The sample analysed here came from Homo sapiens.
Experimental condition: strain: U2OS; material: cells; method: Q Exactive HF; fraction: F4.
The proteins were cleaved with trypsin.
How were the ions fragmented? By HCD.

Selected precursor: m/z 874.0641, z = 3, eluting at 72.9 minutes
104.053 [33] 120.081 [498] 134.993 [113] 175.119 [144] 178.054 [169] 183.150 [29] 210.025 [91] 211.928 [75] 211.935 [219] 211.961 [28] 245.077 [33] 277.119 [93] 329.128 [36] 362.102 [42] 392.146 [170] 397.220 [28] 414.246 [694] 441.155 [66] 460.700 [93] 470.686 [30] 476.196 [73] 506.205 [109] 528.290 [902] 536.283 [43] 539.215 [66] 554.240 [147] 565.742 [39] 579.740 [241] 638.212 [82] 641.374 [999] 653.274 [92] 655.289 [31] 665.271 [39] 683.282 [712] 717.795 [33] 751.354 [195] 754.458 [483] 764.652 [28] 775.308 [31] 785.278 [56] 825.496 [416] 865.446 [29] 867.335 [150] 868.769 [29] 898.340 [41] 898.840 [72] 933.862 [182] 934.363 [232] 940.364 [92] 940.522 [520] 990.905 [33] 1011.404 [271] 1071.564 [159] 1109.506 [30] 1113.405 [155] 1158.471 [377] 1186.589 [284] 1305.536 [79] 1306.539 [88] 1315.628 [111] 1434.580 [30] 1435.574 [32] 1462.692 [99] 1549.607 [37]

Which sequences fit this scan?
N[Deamidated]GHMLEPC[Carbamidomethyl]AFFEDMDALLNPAAR (99%)

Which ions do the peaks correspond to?
175.119  y(1) +R
414.246  y(4) +PAA
528.290  y(5) +N
641.374  y(6) +L
754.458  y(7) +L
825.496  y(8) +A
940.522  y(9) +D
1071.564  y(10) +M
536.283  y(10)++
1186.589  y(11) +D
1315.628  y(12) +E
1462.692  y(13) +F
441.155  b(4)
554.240  b(5) +L
683.282  b(6) +E
940.364  b(8) +PC[Carbamidomethyl]
470.686  b(8)++
1011.404  b(9) +A
506.205  b(9)++
1158.471  b(10) +F
579.740  b(10)++
1305.536  b(11) +F
653.274  b(11)++
1434.580  b(12) +E
717.795  b(12)++
1549.607  b(13) +D
775.308  b(13)++
898.340  b(15)++ +MD
933.862  b(16)++ +A
397.220  y(4)-NH3
665.271  b(6)-H2O
655.289  a(6)
245.077  int ED
277.119  int FE
329.128  int PC[Carbamidomethyl]A
362.102  int DMD
392.146  int FED
476.196  int PC[Carbamidomethyl]AF
539.215  int FFED
104.053  immonium M
120.081  immonium F
898.840  b(15)++ isotope
934.363  b(16)++ isotope
1306.539  b(11) isotope
1435.574  b(12) isotope

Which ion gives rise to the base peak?
m/z 641.374 = y(6); the last 6 residues (LNPAAR), charge 1+.

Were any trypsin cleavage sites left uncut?
No missed sites.